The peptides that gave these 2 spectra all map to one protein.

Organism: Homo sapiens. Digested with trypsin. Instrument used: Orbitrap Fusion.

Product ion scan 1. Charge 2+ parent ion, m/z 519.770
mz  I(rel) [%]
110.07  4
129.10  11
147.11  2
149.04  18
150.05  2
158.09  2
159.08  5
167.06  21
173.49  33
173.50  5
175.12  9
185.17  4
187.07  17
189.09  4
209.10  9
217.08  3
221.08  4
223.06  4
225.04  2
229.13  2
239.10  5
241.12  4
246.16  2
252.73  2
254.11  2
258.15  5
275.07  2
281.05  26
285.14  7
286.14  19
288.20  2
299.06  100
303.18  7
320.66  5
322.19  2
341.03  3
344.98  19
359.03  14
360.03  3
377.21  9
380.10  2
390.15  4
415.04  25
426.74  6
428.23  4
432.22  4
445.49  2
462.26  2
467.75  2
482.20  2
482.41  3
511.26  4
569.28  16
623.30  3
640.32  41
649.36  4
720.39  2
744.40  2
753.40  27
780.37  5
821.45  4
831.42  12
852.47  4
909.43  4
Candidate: DAVIAHEQR [0.99]
Fragment ions: y1 = 175.12, y2 = 303.18, y3 = 432.22, y4 = 569.28, y4 2+ = 285.14, y5 = 640.32, y5 2+ = 320.66, y6 = 753.40, y6 2+ = 377.21, y7 = 852.47, y7 2+ = 426.74, y8 2+ = 462.26, b2 = 187.07, b3 = 286.14, y1-NH3 = 158.09, y5-NH3 = 623.30, a2 = 159.08, a3 = 258.15, parent-NH3 2+ = 511.26, IAH internal = 322.19, H immonium = 110.07

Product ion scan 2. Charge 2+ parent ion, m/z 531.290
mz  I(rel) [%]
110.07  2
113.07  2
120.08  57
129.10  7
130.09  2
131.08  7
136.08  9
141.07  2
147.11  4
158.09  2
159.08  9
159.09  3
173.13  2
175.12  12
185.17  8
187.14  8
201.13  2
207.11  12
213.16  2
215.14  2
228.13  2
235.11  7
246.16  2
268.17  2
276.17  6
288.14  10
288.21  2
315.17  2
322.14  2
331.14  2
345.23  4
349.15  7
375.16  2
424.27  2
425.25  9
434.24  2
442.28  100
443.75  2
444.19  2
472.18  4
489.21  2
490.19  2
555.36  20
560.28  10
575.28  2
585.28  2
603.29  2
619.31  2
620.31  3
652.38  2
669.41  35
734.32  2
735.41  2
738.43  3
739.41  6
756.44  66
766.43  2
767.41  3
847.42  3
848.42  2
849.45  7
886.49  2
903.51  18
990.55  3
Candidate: ASFSNLPGLR [0.99]
Fragment ions: y1 = 175.12, y2 = 288.21, y3 = 345.23, y4 = 442.28, y5 = 555.36, y6 = 669.41, y7 = 756.44, y8 = 903.51, y9 = 990.55, b2 = 159.08, b6 = 620.31, y1-NH3 = 158.09, y4-NH3 = 425.25, y6-NH3 = 652.38, y7-H2O = 738.43, y7-NH3 = 739.41, y8-NH3 = 886.49, y8-NH3 2+ = 443.75, b2-H2O = 141.07, b3-H2O = 288.14, b5-H2O = 489.21, b5-NH3 = 490.19, b6-NH3 = 603.29, a2 = 131.08, SF-CO internal = 207.11, NL internal = 228.13, SF internal = 235.11, LPG internal = 268.17, SNL internal = 315.17, SFS internal = 322.14, FSN-H2O internal = 331.14, FSN internal = 349.15, F immonium = 120.08

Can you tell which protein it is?
G-protein-signaling modulator 2 (GPSM2, P81274).

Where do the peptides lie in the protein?
DAVIAHEQR (220-228), ASFSNLPGLR (564-573).

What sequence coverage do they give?
19 of 684 residues covered (3%).